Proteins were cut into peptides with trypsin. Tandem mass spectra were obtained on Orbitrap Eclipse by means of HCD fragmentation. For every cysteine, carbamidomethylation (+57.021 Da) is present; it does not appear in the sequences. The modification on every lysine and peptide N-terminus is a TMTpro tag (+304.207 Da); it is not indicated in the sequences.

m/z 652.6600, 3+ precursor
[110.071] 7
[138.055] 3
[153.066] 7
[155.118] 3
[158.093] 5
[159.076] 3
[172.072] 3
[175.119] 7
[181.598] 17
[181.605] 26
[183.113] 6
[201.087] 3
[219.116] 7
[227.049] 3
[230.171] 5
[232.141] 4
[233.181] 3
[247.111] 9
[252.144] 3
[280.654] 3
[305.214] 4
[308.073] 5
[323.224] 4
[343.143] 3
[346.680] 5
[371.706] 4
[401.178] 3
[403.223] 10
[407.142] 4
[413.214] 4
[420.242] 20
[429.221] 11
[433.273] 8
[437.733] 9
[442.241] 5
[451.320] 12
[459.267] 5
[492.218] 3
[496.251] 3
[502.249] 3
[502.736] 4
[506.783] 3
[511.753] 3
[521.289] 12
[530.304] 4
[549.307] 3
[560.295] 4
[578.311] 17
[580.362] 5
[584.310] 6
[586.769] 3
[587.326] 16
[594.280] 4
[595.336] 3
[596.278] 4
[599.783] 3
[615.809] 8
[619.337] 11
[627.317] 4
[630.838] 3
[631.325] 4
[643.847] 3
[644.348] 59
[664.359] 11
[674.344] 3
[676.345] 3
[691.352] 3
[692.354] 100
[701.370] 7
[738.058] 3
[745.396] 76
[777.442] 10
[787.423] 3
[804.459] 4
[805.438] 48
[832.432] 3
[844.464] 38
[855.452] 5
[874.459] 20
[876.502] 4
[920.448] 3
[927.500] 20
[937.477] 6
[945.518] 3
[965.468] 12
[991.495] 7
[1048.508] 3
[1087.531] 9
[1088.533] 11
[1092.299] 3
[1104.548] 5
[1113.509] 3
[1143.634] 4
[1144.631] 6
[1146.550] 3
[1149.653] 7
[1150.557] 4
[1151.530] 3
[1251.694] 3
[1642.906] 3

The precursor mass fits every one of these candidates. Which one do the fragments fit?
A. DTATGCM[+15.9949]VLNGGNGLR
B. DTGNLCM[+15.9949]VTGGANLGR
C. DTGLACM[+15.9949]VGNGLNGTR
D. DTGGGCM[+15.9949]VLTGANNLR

B fits best. Matched ions (b and y): 4 for A, 17 for B, 4 for C and 8 for D.

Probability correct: 0.99
Ion assignments: 158.093 y1-NH3, 159.076 TG internal, 172.072 GN internal, 175.119 y1, 219.116 M[+15.9949]V-CO internal, 232.141 y2, 247.111 M[+15.9949]V internal, 305.214 whole tag, 308.073 CM[+15.9949] internal, 407.142 CM[+15.9949]V internal, 420.242 b1, 442.241 y4-NH3, 459.267 y4, 496.251 y10^2+, 521.289 b2, 530.304 y5, 560.295 b3-H2O, 578.311 b3, 587.326 y6, 627.317 y7-NH3, 631.325 parent-CH4SO^3+, 644.348 y7, 664.359 a4, 674.344 b4-H2O, 692.354 b4, 745.396 y8, 777.442 a5, 787.423 b5-H2O, 805.438 b5, 844.464 y9, 927.500 y10-CH4SO, 937.477 a6, 965.468 b6, 991.495 y10, 1048.508 b7-CH4SO, 1087.531 y11-CH4SO, 1088.533 y11-CH4SO isotope, 1151.530 y11